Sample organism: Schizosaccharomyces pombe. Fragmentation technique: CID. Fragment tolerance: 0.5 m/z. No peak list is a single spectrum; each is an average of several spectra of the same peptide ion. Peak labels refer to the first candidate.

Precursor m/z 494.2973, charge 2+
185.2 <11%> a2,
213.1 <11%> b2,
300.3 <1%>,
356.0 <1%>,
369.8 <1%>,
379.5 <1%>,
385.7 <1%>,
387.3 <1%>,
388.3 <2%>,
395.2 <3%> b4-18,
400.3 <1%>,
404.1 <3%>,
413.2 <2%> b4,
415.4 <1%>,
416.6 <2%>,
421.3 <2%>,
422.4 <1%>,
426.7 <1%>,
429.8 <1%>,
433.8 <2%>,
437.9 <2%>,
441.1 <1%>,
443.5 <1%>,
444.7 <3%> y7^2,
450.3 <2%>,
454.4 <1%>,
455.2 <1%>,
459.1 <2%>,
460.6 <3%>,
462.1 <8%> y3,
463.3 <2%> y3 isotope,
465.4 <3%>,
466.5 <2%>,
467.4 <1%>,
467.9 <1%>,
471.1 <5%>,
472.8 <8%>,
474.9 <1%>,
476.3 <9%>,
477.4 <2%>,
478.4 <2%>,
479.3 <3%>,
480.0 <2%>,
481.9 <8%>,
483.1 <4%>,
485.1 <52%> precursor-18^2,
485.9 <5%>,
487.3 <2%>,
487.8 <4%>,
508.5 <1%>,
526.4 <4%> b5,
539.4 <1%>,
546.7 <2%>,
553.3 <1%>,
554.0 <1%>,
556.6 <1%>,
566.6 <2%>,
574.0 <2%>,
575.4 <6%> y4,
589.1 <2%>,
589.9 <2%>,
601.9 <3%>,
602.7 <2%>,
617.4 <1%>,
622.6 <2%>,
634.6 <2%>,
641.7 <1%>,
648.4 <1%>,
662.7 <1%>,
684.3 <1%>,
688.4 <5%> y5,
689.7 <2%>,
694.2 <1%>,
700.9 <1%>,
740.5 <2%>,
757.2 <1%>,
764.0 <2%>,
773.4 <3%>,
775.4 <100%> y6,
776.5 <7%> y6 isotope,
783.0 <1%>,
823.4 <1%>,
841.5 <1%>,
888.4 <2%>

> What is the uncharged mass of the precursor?
With 1.00728 as the proton mass, (m/z − 1.00728) × 2 = 986.580 Da.

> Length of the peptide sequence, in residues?
It contains 8 residues.

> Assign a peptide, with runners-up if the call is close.
VISLLWEK
Certainty: 99%

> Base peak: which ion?
Peak at m/z 775.4, assigned y6: the last 6 residues (SLLWEK), charge 1+.

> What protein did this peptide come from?
Synembryn-like chaperone C3E7.04c (SPBC3E7.04c, G2TRT0), residues 67 to 74.